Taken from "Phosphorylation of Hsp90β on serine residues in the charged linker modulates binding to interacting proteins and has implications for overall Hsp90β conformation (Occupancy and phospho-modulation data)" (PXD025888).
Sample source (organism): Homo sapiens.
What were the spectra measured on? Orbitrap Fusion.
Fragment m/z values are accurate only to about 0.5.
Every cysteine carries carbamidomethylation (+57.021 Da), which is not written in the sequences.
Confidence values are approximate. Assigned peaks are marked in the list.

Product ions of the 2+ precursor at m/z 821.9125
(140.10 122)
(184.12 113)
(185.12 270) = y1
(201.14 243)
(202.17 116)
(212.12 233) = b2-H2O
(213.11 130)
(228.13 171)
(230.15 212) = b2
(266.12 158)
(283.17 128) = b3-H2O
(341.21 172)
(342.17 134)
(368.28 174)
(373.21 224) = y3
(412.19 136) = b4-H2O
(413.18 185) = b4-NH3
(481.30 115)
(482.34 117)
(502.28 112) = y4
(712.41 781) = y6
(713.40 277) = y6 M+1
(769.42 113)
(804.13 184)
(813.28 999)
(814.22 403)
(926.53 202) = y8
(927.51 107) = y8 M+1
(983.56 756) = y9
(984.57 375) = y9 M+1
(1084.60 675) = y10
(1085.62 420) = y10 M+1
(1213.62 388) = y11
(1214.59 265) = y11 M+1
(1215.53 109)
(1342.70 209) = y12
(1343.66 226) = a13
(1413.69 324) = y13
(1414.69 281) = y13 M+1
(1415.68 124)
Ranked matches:
1. QTAEETGLTPLETSR(+10) (0.99)
Mods: a heavy SILAC label on R15; Elemental formula: C61[13C]6H113N15[15N]4O28; Calculated monoisotopic mass: 1641.8085 Da; Species: Homo sapiens; Precursor neutral mass: 1641.810 Da; Order taken from the database: Q1-T2, L8-T9, P10-L11, T13-S14